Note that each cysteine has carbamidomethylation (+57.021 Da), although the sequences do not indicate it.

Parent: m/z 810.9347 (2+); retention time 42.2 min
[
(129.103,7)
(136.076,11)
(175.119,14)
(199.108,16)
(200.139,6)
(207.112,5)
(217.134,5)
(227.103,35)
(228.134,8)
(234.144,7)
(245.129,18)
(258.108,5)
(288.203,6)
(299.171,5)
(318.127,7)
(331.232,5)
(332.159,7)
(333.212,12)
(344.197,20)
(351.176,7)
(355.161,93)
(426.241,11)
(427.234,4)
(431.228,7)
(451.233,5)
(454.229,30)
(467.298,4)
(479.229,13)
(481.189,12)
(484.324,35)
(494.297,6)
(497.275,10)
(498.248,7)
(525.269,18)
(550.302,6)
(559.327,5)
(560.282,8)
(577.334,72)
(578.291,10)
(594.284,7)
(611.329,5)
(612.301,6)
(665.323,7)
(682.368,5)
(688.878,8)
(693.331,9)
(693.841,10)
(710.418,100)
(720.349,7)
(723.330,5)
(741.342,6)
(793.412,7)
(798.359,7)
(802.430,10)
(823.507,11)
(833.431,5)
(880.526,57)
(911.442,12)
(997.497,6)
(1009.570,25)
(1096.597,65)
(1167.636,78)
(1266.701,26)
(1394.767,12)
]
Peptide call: PEQVASEGLPEPVLR
Confidence: 99%
Modifications: none
Observed mass: 1619.855 Da
Residues the ladder does not order: P1-E2, P10-E11, P12-V13
Explained peaks:
175.12 y1
199.11 a2
200.14 int(QV-CO)
227.10 b2
228.13 int(QV)
258.11 int(EQ)
288.20 y2
299.17 int(QVA)
355.16 b3
454.23 b4
467.30 y4-NH3
484.32 y4
497.28 a5
525.27 b5
594.28 b6-H2O
612.30 b6
688.88 y13-H2O^2
710.42 y6
723.33 b7-H2O
741.34 b7
798.36 b8
823.51 y7
880.53 y8
911.44 b9
1009.57 y9
1096.60 y10
1167.64 y11
1266.70 y12
1394.77 y13

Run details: The specimen is from Homo sapiens. The experiment used HCD for fragmentation.